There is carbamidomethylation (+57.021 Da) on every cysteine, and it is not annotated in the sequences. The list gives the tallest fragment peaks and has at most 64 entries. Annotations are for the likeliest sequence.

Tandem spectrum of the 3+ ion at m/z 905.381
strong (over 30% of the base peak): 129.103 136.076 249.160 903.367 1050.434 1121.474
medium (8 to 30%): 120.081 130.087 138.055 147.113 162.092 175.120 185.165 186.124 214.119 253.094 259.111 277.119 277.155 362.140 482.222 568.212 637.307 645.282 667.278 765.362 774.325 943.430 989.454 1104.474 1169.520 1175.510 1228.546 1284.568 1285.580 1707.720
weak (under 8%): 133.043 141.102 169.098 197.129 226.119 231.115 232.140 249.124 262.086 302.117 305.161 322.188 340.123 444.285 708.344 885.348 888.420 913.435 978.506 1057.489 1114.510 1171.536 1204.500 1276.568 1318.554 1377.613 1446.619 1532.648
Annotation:
immonium F 120.08
immonium C(cam) 133.04
immonium Y 136.08
y1 175.12
int(VN-CO) 186.12
int(VN) 214.12
int(FE-CO) 249.12
a2 249.16
int(HD) 253.09
int(NM[Oxidation]) 262.09
int(FE) 277.12
b2 277.16
y2-NH3 305.16
y2 322.19
int(SHD) 340.12
y3 482.22
y4 645.28
y5 774.33
y6-H2O 885.35
y6 903.37
b8 943.43
y7 1050.43
y8 1121.47
b10 1169.52
y10-CH4SO 1318.55
b12 1446.62
y13-CH4SO 1707.72
First choice: YIVNNSHDPEYNM[Oxidation]AFEEYCFR
Assignment confidence: 99%
Could also be: n/a
PTMs: oxidation on M13 | Elemental formula: C120H164N30O39S2 | Bond coverage: 12 of 20 | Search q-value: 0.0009 | Source protein: lipoate--protein ligase (TDE_1551, Q73MF7) | Residues the ladder does not order: Y1-I2, V3-D8, P9-E10, Y11-N12

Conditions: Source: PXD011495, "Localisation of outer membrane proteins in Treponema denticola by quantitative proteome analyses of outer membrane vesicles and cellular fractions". Origin (species): Treponema denticola ATCC 35405. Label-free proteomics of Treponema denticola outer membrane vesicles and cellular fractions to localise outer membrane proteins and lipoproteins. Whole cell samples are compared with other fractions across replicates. Sample conditions: strain: ATCC 35405. enzyme=trypsin. The mass spectrometer used was Q Exactive, with HCD as the fragmentation method.